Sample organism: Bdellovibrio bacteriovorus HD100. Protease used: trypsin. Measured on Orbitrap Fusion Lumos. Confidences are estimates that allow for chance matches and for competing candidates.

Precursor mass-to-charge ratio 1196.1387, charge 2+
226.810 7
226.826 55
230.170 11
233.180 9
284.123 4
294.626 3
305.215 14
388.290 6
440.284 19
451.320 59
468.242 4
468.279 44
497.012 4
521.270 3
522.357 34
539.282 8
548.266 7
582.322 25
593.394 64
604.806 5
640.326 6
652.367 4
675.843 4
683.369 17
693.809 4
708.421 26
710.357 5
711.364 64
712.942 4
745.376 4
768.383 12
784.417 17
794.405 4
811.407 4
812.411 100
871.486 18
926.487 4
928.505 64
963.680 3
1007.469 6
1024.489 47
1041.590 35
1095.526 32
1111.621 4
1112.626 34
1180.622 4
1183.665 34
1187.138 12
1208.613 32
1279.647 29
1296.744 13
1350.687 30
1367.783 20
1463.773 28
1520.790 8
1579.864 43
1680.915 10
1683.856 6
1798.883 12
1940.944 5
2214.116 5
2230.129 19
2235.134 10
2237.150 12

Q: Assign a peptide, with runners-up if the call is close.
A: (+304.21)-YNETPDALAALGYDAAK(+304.21) (prob. 99%)

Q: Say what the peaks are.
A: 284.123 [internal PDA], 305.215 [whole tag], 440.284 [a1], 451.320 [y1], 468.242 [internal PDALA], 468.279 [b1], 522.357 [y2], 539.282 [internal PDALAA], 582.322 [b2], 593.394 [y3], 683.369 [a3], 708.421 [y4], 711.364 [b3], 784.417 [a4], 794.405 [b4-H2O], 812.411 [b4], 871.486 [y5], 928.505 [y6], 1007.469 [b6-NH3], 1024.489 [b6], 1041.590 [y7], 1095.526 [b7], 1112.626 [y8], 1180.622 [a8], 1183.665 [y9], 1187.138 [p-H2O^2], 1208.613 [b8], 1279.647 [b9], 1296.744 [y10], 1350.687 [b10], 1367.783 [y11], 1463.773 [b11], 1520.790 [b12], 1579.864 [y13], 1680.915 [y14], 1683.856 [b13], 1798.883 [b14], 1940.944 [b16]

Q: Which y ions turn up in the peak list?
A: y1, y2, y3, y4, y5, y6, y7, y8, y9, y10, y11, y13 and y14.